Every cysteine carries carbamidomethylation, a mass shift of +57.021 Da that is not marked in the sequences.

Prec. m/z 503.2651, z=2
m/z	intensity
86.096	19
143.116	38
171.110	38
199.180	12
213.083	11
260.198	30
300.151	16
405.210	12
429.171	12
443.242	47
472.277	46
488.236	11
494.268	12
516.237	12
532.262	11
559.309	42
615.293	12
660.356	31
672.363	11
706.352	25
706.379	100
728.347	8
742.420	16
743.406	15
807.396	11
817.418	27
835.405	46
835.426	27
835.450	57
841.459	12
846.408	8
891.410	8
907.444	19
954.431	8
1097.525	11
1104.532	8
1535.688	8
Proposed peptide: GLEFSPDLK [very strong, 99%]
Modifications: none; Formula: C46H72N10O15; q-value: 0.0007; Protein's organism: Escherichia coli; Observed mass: 1004.516 Da; Residues whose order the peaks leave open: G1-L2, P6-D7, L8-K9
Labelled peaks:
  706.379 y6
  472.277 y4
  559.309 y5
  171.110 b2
  143.116 a2
  260.198 y2
  817.418 y7-H2O
  835.426 y7
  86.096 L/I immonium
  300.151 b3
  494.268 parent-H2O^2
  516.237 b5-H2O

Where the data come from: The origin of the sample is Escherichia coli. The sample: extract: phosphopeptide enrichment. Digest: trypsin. The data come from TripleTOF 5600.